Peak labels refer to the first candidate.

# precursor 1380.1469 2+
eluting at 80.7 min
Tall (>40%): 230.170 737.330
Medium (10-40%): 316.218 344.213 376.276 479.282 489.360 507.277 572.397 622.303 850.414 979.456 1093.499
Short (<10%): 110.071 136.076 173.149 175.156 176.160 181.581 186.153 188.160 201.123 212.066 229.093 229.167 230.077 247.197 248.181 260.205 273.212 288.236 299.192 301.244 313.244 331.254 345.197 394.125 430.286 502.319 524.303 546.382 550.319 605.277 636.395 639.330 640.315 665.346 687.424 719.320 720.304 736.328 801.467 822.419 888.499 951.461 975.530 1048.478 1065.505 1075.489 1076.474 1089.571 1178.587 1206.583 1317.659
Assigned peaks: imm. Y (136.076), internal NN (229.093), internal DN (230.077), whole tag (230.170), a1 (316.218), b1 (344.213), y1 (376.276), internal YDD (394.125), a2 (479.282), y2 (489.360), b2 (507.277), y3-CH4SO (572.397), b3-NH3 (605.277), b3 (622.303), y3 (636.395), y4-CH4SO (687.424), b4-H2O (719.320), b4-NH3 (720.304), b4 (737.330), y5-CH4SO (801.467), a5 (822.419), b5 (850.414), y6-CH4SO (888.499), a6 (951.461), y7-CH4SO (975.530), b6 (979.456), a7 (1065.505), b7-H2O (1075.489), b7-NH3 (1076.474), y8-CH4SO (1089.571), b7 (1093.499), a8 (1178.587), b8 (1206.583), y10-CH4SO (1317.659)
Interpretation: [+229.1629]-NYDDIENLGDNNNSSNDM[+15.9949]LK[+229.1629]
Est. probability: 99%
Modifications: a TMT 6/10/11-plex tag on the N-terminus, oxidation on M18 and a TMT 6/10/11-plex tag on K20 | Molecular formula: C107[13C]8H181N29[15N]2O45S | Theoretical neutral mass: 2758.2758 Da | Precursor mass error: +1.3 ppm | Share of listed intensity explained: 82% | Bond coverage: 11 of 19 | From protein: protein-serine/threonine phosphatase (PF3D7_1138500, Q8IHY0)

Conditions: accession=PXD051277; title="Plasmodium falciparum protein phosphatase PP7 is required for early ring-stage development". Material from Plasmodium falciparum 3D7 was analysed. Recorded for this sample: strain: 3D7 DiCre PP7-HA:loxP; material: schizonts (saponin-lysed parasite pellet); medium: RPMI 1640 with Albumax II in human erythrocytes; extract: SMOAC phosphopeptide enrichment, basic reversed-phase fractionation; tmt channels: vehicle (DMSO) vs rapamycin-induced PP7 disruption, 5 each; fraction: fraction 4. Proteolysis: trypsin. Fragment spectra were generated by HCD and measured on Orbitrap Eclipse.